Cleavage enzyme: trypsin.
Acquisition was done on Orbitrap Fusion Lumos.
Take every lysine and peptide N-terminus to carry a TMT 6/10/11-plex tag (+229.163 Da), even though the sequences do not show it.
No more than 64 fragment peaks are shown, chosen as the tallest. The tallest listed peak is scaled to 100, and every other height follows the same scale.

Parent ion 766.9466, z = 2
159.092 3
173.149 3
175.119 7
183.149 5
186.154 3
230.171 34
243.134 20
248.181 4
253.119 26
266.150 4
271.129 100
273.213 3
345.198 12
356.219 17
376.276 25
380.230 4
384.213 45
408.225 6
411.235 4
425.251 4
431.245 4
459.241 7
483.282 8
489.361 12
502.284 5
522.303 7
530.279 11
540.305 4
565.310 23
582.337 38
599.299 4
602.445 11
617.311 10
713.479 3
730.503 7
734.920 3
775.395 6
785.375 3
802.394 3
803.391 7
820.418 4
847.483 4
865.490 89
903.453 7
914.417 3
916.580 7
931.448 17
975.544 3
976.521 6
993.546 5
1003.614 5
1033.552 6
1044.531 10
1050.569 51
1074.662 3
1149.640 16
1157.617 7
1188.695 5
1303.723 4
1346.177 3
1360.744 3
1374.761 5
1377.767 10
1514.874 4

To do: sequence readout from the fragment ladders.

Taking the precursor at m/z 766.9466 with its charge of 2+, we get a neutral mass of 1531.879 Da.

y series read C-terminus first; origin at water plus a proton (19.018):
y1 376.276: +357.258 = K(+229.16)
y2 489.361: +113.085 = L/I
y3 602.445: +113.084 = L/I
y4 730.503: +128.058 = Q
y5 916.580: +186.077 = W
y6 1003.614: +87.034 = S
y7 1074.662: +71.048 = A
y8 1188.695: +114.033 = N
MH+ - last y ion: 344.19 = D with the terminal +229.16

The b ladder begins at 1.007 (a proton) and is read from the N-terminus:
b1 345.198: +344.191 = D with the terminal +229.16
b2 459.241: +114.043 = N
b3 530.279: +71.038 = A
b4 617.311: +87.032 = S
b5 803.391: +186.080 = W
b6 931.448: +128.057 = Q
b7 1044.531: +113.083 = L/I
b8 1157.617: +113.086 = L/I
From the last b ion up to MH+ less water: 357.26 = K(+229.16)

Assigned peptide DNASWQLLK, theoretical mass 1531.876 Da. Caveat: nothing in these steps tells L from I.

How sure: secure, 99%
Fragment annotation: 159.092 = immonium W, 230.171 = intact tag, 345.198 = b1, 376.276 = y1, 431.245 = a2, 459.241 = b2, 489.361 = y2, 502.284 = a3, 530.279 = b3, 599.299 = b4-H2O, 602.445 = y3, 617.311 = b4, 713.479 = y4-NH3, 730.503 = y4, 775.395 = a5, 785.375 = b5-H2O, 803.391 = b5, 903.453 = a6, 914.417 = b6-NH3, 916.580 = y5, 931.448 = b6, 1003.614 = y6, 1044.531 = b7, 1074.662 = y7, 1157.617 = b8, 1188.695 = y8